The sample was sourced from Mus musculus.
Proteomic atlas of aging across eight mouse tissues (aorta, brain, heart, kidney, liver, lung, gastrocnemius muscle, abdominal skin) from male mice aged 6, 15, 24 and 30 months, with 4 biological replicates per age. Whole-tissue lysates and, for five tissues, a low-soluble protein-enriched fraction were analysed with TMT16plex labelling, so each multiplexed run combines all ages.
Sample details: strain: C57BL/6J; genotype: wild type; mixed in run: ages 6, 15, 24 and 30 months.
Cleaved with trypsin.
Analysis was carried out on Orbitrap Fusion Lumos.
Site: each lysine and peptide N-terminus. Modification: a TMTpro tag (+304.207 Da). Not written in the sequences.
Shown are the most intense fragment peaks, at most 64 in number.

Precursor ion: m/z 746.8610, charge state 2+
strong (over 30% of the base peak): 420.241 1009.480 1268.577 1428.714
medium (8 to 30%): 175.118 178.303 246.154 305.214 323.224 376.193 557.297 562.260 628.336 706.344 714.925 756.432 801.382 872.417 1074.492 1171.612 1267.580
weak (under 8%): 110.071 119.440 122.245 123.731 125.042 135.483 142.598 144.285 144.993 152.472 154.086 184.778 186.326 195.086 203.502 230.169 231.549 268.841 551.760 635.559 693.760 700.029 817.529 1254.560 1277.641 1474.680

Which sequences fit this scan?
#1 DHAGVM(+15.99)GESNR 0.99

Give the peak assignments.
1009.480 y10-CH4SO, 420.241 b1, 175.118 y1, 376.193 y3, 801.382 y8-CH4SO, 872.417 y9-CH4SO, 557.297 b2, 305.214 cleaved tag, 562.260 y5, 628.336 b3, 110.071 H immonium

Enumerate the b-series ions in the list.
b1, b2 and b3.